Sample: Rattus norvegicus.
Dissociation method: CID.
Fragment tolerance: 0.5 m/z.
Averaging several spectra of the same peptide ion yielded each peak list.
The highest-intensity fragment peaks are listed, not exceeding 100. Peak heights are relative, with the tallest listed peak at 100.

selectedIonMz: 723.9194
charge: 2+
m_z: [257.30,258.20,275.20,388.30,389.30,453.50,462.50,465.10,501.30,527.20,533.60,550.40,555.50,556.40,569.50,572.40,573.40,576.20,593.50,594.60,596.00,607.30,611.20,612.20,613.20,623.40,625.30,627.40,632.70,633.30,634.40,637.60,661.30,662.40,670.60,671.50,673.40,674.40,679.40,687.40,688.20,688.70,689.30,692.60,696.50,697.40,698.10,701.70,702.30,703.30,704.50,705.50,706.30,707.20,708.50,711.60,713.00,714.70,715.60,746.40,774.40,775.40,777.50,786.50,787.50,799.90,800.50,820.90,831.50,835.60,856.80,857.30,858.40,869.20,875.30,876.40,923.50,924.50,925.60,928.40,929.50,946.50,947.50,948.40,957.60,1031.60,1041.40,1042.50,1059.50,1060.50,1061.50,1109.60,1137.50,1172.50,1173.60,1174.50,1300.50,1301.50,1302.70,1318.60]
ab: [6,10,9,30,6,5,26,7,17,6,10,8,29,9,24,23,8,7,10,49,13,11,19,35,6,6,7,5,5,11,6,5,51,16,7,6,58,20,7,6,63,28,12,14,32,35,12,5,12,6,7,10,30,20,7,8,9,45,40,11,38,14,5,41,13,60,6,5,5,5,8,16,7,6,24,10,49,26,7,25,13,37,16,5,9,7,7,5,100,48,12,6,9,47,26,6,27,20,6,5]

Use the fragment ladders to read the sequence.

The precursor ion (m/z 723.9194, charge 2+) has a neutral mass of 1445.824 Da.

y ions read from the C-terminal end; the starting point is water plus a proton (19.018):
y2 275.20: +256.18 = possibly K/Q + K/Q
y3 388.30: +113.10 = L/I
y4 501.30: +113.00 = L/I
y5 572.40: +71.10 = A
y6 673.40: +101.00 = T
y7 786.50: +113.10 = L/I
y8 923.50: +137.00 = H
y? 1109.60: +186.10 = a gap (could be W, or A + D, or E + G, or S + V, in either order)
Last y -> MH+ (whole peptide): 337.23 = a gap (residues unknown)

From the N-terminus, the b series, with one proton (1.007) as its origin:
b? 661.30: +660.29 = a gap (residues unknown)
b? 774.40: +113.10 = L/I
b? 875.30: +100.90 = T
b? 946.50: +71.20 = A
b? 1059.50: +113.00 = L/I
b? 1172.50: +113.00 = L/I
Whole peptide (MH+, less water) minus the last b ion: 256.32 = possibly K/Q + K/Q

Putting the steps together: [337.23][186.10]HLTALL[256.18]. This is not a full sequence. L is written for L/I.

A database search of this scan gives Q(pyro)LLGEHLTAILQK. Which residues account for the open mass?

337.23: Q(pyro)LL, 337.200 by calculation
186.10: GE, 186.064 by calculation
256.18: QK, 256.154 by calculation
Whole peptide: calculated 1445.824 Da, measured 1445.824.

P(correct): 99%
Interpreted peaks: 258.20 is y2-NH3, 275.20 is y2, 388.30 is y3, 389.30 is y3 13C, 462.50 is y8++, 501.30 is y4, 555.50 is y10++, 572.40 is y5, 573.40 is y5 13C, 612.20 is y11++, 633.30 is a6, 661.30 is b6, 662.40 is b6 13C, 673.40 is y6, 674.40 is y6 13C, 714.70 is precursor-H2O++, 746.40 is a7, 774.40 is b7, 775.40 is b7 13C, 786.50 is y7, 787.50 is y7 13C, 875.30 is b8, 876.40 is b8 13C, 923.50 is y8, 924.50 is y8 13C, 928.40 is b9-H2O, 929.50 is b9-H2O 13C, 946.50 is b9, 947.50 is b9 13C, 1031.60 is a10, 1059.50 is b10, 1060.50 is b10 13C, 1109.60 is y10, 1172.50 is b11, 1173.60 is b11 13C